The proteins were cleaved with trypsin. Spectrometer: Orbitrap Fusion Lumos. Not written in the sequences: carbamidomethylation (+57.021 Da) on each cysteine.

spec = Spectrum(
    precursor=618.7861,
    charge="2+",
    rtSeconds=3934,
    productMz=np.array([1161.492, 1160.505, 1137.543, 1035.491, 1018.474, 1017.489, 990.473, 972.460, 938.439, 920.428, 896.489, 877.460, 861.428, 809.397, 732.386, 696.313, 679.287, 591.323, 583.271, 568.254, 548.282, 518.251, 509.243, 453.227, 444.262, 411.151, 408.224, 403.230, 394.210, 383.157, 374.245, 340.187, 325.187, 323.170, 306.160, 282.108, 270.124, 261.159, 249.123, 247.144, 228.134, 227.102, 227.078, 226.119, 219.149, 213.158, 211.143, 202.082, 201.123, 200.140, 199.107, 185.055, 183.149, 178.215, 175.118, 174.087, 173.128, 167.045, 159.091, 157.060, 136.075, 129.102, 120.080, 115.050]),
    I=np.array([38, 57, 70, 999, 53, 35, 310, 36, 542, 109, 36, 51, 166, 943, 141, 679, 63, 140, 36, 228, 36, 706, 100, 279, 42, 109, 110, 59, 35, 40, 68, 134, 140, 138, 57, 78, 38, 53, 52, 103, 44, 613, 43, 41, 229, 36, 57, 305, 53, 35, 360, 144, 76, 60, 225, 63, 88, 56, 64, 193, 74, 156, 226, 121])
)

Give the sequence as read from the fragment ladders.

The precursor, m/z 618.7861 with charge state 2+, has neutral mass 1235.558 Da.

y series (read from the C-terminus; start 19.018, water plus a proton):
y1 175.118: +156.100 = R
y2 306.160: +131.042 = M
y3 453.227: +147.067 = F
y4 568.254: +115.027 = D
y5 696.313: +128.059 = Q
y6 809.397: +113.084 = L/I
y7 938.439: +129.042 = E
y8 1035.491: +97.052 = P
Last y ion to whole peptide (MH+): 201.07 = a gap consistent with N + S

Partial sequence: <gap 201.07>PELQDFMR. Leu and Ile weigh the same, so both are written L.

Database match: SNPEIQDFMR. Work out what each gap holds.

Gap 201.07 -> SN (201.075)
The whole peptide comes to 1235.560 Da, against 1235.558 measured.

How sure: near certain, 99%
Ions assigned: [(175.118, "y1"), (306.160, "y2"), (453.227, "y3"), (568.254, "y4"), (696.313, "y5"), (809.397, "y6"), (938.439, "y7"), (1035.491, "y8"), (518.251, "y8^2"), (202.082, "b2"), (679.287, "y5-NH3"), (920.428, "y7-H2O"), (1017.489, "y8-H2O"), (1018.474, "y8-NH3"), (509.243, "y8-H2O^2"), (185.055, "b2-NH3"), (282.108, "b3-NH3"), (411.151, "b4-NH3"), (174.087, "a2"), (199.107, "internal-PE-CO"), (227.102, "internal-PE"), (340.187, "internal-PEI"), (583.271, "internal-PEIQD"), (120.080, "imm(F)")]